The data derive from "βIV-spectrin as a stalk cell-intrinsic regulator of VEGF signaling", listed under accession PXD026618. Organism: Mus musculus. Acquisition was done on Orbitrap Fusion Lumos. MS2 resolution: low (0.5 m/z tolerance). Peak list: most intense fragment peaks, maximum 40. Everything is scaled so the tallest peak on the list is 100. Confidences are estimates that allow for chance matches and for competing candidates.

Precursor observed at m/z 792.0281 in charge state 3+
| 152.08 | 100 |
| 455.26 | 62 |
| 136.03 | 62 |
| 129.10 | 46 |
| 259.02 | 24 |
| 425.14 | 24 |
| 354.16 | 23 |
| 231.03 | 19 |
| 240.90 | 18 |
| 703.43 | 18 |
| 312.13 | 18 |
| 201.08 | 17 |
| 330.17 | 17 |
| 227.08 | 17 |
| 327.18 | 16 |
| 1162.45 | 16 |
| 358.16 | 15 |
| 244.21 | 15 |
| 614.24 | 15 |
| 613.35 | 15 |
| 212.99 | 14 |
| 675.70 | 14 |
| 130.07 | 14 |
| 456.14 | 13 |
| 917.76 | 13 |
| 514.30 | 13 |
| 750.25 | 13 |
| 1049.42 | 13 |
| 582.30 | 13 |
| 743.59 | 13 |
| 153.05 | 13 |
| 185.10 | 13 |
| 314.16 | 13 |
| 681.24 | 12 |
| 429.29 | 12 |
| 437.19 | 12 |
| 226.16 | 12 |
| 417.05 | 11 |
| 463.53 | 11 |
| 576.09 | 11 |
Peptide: unidentified